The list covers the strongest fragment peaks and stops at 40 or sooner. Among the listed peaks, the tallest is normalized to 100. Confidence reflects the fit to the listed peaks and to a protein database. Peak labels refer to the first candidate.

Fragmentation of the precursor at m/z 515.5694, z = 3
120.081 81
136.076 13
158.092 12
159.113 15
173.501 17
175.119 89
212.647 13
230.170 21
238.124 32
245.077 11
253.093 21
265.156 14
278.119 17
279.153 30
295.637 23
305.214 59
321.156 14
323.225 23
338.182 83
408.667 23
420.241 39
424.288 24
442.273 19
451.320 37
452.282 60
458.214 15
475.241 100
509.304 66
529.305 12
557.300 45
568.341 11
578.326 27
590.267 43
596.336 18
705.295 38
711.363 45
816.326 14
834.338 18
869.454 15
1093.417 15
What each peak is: 120.081 (immonium F) | 136.076 (immonium Y) | 158.092 (y(1)-NH3) | 175.119 (y(1)) | 238.124 (y(3)(2+)) | 245.077 (int DE) | 253.093 (int DH) | 295.637 (y(4)(2+)) | 305.214 (cleaved tag) | 321.156 (y(2)-NH3) | 338.182 (y(2)) | 408.667 (y(6)-H2O(2+)) | 424.288 (a(1)) | 452.282 (b(1)) | 458.214 (y(3)-NH3) | 475.241 (y(3)) | 509.304 (b(2)) | 568.341 (a(3)) | 578.326 (b(3)-H2O) | 590.267 (y(4)) | 596.336 (b(3)) | 705.295 (y(5)) | 711.363 (b(4)) | 816.326 (y(6)-H2O) | 834.338 (y(6)) | 1093.417 (y(9))
Sequence: [+304.2071]-FGSDEDDHYR - firm
Elemental formula: C60[13C]7H94N16[15N]2O24 | Calculated mass: 1543.6864 Da | Intensity explained: 75%

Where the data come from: Sample: Rattus norvegicus. Sample conditions: material: whole brain. Protease for the digest: trypsin. Precursors were fragmented using HCD; instrument: Orbitrap Fusion.